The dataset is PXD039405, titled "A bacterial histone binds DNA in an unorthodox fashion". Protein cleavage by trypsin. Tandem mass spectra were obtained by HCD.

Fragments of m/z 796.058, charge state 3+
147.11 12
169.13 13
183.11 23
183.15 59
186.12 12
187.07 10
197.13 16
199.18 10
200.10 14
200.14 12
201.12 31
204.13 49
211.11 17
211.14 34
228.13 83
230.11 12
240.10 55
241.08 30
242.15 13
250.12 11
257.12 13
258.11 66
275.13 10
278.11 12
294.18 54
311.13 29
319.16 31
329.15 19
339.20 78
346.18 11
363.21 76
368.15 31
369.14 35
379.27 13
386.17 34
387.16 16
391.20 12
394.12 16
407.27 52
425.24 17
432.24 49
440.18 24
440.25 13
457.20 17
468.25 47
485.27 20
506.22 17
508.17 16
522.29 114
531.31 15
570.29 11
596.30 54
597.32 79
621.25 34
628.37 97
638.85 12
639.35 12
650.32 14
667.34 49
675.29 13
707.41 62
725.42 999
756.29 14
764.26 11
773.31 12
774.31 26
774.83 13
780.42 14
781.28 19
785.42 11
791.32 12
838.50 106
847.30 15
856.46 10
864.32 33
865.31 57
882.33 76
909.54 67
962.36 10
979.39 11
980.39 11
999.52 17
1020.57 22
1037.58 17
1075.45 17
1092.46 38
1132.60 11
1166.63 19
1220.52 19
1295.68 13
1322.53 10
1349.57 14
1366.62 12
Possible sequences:
1. LNYDDC(+57.02)TPIQEQAIPPVLDGK | very high, 99%
Modified residues: carbamidomethylation on C6
Elemental formula: C104H164N26O36S
Share of listed intensity explained: 84%
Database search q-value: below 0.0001
From protein: ATP-dependent RNA helicase (B9G79_02180, A0A1Z3N4Q4)
Species: Bdellovibrio bacteriovorus
Neutral mass: 2385.152 Da
Identified fragments:
y1	147.11
y2	204.13
y3	319.16
y4	432.24
y5	531.31
y6	628.37
y7	725.42
y7(2+)	363.21
y8	838.50
y9	909.54
y11	1166.63
b2	228.13
b3	391.20
b4	506.22
b5	621.25
b6	781.28
b7	882.33
b8	979.39
b9	1092.46
b10	1220.52
b11	1349.57
y2-H2O	186.12
y7-H2O	707.41
y10-NH3	1020.57
y12-H2O(2+)	638.85
b2-NH3	211.11
b6-NH3	764.26
b7-H2O	864.32
b7-NH3	865.31
b8-NH3	962.36
a2	200.14
internal-PV-CO	169.13
internal-PI-CO	183.15
internal-PV	197.13
internal-QA	200.10
internal-PI	211.14
internal-QE-CO	230.11
internal-QE-H2O	240.10
internal-IQ	242.15
internal-NY-CO	250.12
internal-QE	258.11
internal-NY	278.11
internal-PPV	294.18
internal-EQA-H2O	311.13
internal-EQA	329.15
internal-PIQ	339.20
internal-QEQ-H2O	368.15
internal-QEQ	386.17
internal-YDD	394.12
internal-IPPV	407.27
internal-PVLD	425.24
internal-TPIQ	440.25
internal-QEQA	457.20
internal-PIQE	468.25
internal-NYDD	508.17
internal-PPVLD	522.29
internal-PIQEQ	596.30
internal-PIQEQA	667.34
y12-H2O(2+) iso1	639.35
b8 iso1	980.39